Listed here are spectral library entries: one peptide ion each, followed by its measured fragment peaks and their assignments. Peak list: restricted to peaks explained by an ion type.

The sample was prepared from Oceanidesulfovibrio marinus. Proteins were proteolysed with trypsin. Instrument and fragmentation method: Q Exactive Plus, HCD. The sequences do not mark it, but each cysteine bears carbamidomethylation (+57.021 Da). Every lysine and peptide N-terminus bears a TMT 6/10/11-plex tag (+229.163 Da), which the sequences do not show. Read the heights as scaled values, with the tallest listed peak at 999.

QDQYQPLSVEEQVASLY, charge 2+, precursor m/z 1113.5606
101.071	37	Q immonium
136.076	15	Y immonium
182.081	30	y1
230.170	20	tag ion
240.134	26	VAS-H2O internal
254.150	53	ASL-H2O internal
258.144	13	VAS internal
272.161	16	ASL internal
280.165	137	PLS-H2O internal
295.165	46	y2
298.176	54	PLS internal
299.170	34	QVA internal
316.150	55	SVE internal
339.166	35	EQV-H2O internal
357.176	35	EQV internal
358.160	42	VEE internal
358.228	35	b1
369.140	117	EEQ-H2O internal
387.151	132	EEQ internal
397.244	14	PLSV internal
445.193	52	SVEE internal
453.235	12	y4
473.256	67	b2
486.219	60	VEEQ internal
526.287	113	PLSVE internal
601.314	72	b3
655.330	93	PLSVEE internal
736.383	19	a4
764.378	147	b4
864.442	77	a5
892.436	999	b5
989.488	21	b6
1074.581	21	a7
1102.573	269	b7
1171.594	54	b8-H2O
1189.606	145	b8
1270.663	78	b9-H2O
1288.674	154	b9
1417.717	79	b10
1546.759	54	b11
1674.818	23	b12
Estimated confidence: 0.99

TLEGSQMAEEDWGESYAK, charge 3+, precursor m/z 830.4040
102.055	51	E immonium
104.053	197	M immonium
136.076	94	Y immonium
159.091	999	W immonium
173.092	35	AE-CO internal
187.071	38	EG internal
201.087	211	AE internal
230.170	176	tag ion
241.081	65	EE-H2O internal
244.107	37	WG internal
259.092	60	EE internal
274.118	74	DW-CO internal
302.113	63	DW internal
330.129	39	AEE internal
331.217	44	b1
332.126	47	MAE internal
356.106	85	EED-H2O internal
359.133	28	DWG internal
373.151	47	WGE internal
374.118	73	EED internal
376.275	668	y1
444.302	71	b2
445.155	81	AEED internal
447.312	904	y2
573.344	131	b3
610.375	408	y3
630.365	70	b4
697.407	526	y4
717.397	98	b5
808.433	39	y5-H2O
826.449	172	y5
845.455	467	b6
865.455	42	y6-H2O
883.472	551	y6
976.496	300	b7
1047.533	263	b8
1069.549	72	y7
1176.578	147	b9
1184.579	75	y8
1305.614	96	b10
1313.616	32	y9
1420.645	326	b11
Estimated confidence: 0.99